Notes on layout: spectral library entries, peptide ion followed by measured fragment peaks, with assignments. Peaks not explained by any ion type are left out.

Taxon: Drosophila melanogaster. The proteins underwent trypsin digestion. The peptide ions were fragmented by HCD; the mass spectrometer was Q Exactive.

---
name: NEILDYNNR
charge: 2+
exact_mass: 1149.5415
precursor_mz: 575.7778
mz_values: [102.055, 112.087, 136.076, 158.092, 175.119, 199.180, 201.123, 216.098, 226.082, 227.065, 227.176, 229.118, 244.092, 272.135, 289.162, 339.166, 340.148, 357.177, 386.174, 403.203, 549.241, 566.268, 664.266, 681.294, 794.378, 907.462]
intensity_values: [21, 5, 23, 8, 30, 11, 8, 65, 30, 5, 5, 5, 93, 7, 4, 5, 7, 34, 7, 9, 7, 79, 6, 56, 100, 51]
ann: ["immonium E", "immonium R-NH3", "immonium Y", "y1-NH3", "y1", "internal IL-CO", "internal LD-CO", "a2", "b2-H2O", "b2-NH3", "internal IL", "internal LD", "b2", "y2-NH3", "y2", "b3-H2O", "b3-NH3", "b3", "y3-NH3", "y3", "y4-NH3", "y4", "y5-NH3", "y5", "y6", "y7"]
P(correct): 0.99

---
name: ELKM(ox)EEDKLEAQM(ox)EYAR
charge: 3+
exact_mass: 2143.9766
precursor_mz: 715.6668
mz_values: [101.071, 102.055, 136.076, 175.119, 215.139, 243.133, 246.155, 353.218, 409.219, 538.263, 621.298, 629.287, 685.296, 694.329, 709.661, 709.994, 749.357, 813.358, 820.393, 855.885, 873.361, 884.393, 887.889, 891.386, 949.438, 1013.440, 1062.519, 1126.515]
intensity_values: [41, 27, 36, 75, 100, 23, 22, 18, 53, 51, 57, 20, 44, 18, 29, 42, 46, 41, 75, 45, 25, 66, 35, 19, 89, 61, 41, 30]
ann: ["immonium Q", "a1", "immonium Y", "y1", "a2", "b2", "y2", "b3-H2O", "y3", "y4", "y5-CH4SO", "b5-H2O", "y5", "p-CH4SO+++", "p-H2O+++", "p-NH3+++", "y6-CH4SO", "y6", "y7-CH4SO", "y14-CH4SO++", "b7-H2O", "y7", "y14++", "b7", "y8-CH4SO", "y8", "y9-CH4SO", "y9"]
P(correct): 0.99

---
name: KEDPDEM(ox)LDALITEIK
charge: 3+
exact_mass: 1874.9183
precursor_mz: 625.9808
mz_values: [102.055, 129.102, 130.086, 147.113, 227.102, 240.135, 260.196, 300.155, 326.172, 344.182, 371.229, 373.171, 431.167, 489.164, 490.286, 585.251, 603.370, 714.293, 716.457, 787.493, 797.331, 861.322, 902.526]
intensity_values: [31, 100, 28, 43, 21, 12, 37, 21, 21, 16, 14, 39, 11, 18, 51, 26, 40, 41, 21, 25, 15, 31, 31]
ann: ["immonium E", "y1-H2O", "y1-NH3", "y1", "b4-NH3++", "b2-H2O", "y2", "internal LDA", "internal ITE-H2O", "internal ITE", "y3-H2O", "b3", "b7++", "internal PDEM(ox)", "y4", "b5", "y5", "b6", "y6", "y7", "b7-CH4SO", "b7", "y8"]
P(correct): 0.99

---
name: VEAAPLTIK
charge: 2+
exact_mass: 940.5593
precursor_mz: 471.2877
mz_values: [102.055, 115.087, 129.102, 130.086, 141.103, 143.082, 147.113, 169.098, 183.149, 187.144, 197.128, 201.123, 211.144, 215.139, 229.118, 240.135, 260.197, 286.195, 294.181, 300.155, 312.192, 361.245, 383.229, 425.277, 474.330, 553.372, 571.381, 581.331, 642.419, 713.457, 824.490, 842.499]
intensity_values: [21, 6, 25, 11, 4, 7, 26, 3, 10, 10, 11, 100, 12, 5, 61, 9, 9, 11, 35, 16, 26, 23, 5, 5, 5, 8, 59, 9, 15, 53, 7, 18]
ann: ["immonium E", "internal AA-CO", "y1-H2O", "y1-NH3", "internal AP-CO", "internal AA", "y1", "internal AP", "internal PL-CO", "internal LT-CO", "internal LT-H2O", "a2", "internal PL", "internal LT", "b2", "internal AAP", "y2", "y5++", "internal PLT-H2O", "b3", "internal PLT", "y3", "internal APLT", "internal PLTI", "y4", "y5-H2O", "y5", "b6", "y6", "y7", "y8-H2O", "y8"]
P(correct): 0.99

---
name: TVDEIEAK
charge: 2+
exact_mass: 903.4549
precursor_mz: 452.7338
mz_values: [102.055, 129.102, 130.086, 147.113, 173.128, 183.112, 201.123, 217.082, 245.076, 316.148, 442.265, 460.276, 571.306, 589.318, 686.334, 704.346]
intensity_values: [3, 10, 7, 12, 100, 2, 13, 3, 13, 2, 1, 5, 1, 6, 1, 34]
ann: ["immonium E", "y1-H2O", "y1-NH3", "y1", "a2", "b2-H2O", "b2", "internal DE-CO", "internal DE", "b3", "y4-H2O", "y4", "y5-H2O", "y5", "y6-H2O", "y6"]
P(correct): 0.95